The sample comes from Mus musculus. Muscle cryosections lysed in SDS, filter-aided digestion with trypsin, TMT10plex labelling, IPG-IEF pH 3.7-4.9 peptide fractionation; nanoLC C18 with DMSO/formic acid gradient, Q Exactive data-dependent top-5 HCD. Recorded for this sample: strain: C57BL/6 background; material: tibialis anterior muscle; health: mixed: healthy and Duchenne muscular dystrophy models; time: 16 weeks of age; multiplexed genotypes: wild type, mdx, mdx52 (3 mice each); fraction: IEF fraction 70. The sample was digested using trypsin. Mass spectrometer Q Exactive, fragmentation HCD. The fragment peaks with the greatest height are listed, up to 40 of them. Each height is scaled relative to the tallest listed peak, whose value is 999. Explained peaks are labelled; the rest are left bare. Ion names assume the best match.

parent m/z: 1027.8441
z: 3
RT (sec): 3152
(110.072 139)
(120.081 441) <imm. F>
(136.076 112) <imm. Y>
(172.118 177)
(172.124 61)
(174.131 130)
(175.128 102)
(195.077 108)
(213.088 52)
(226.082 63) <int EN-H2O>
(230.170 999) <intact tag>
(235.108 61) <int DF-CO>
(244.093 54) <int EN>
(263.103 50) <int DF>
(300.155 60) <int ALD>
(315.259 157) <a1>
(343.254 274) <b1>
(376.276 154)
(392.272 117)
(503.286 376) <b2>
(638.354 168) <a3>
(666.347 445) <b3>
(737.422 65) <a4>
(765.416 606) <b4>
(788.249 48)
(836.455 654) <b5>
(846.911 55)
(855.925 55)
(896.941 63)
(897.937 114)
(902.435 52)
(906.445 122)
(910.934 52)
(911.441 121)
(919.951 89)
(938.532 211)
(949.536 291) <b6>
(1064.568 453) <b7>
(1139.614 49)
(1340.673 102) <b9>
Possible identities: {"(tmt)-LC(cam)YVALDFENEMATAASSSSLEK(tmt)S": 0.90}
Chemical formula: C127[13C]8H215N29[15N]2O46S2 | Precursor error: +0.5 ppm | Share of listed intensity explained: 72% | Observed mass: 3080.510 Da | Termini: one end was not made by the enzyme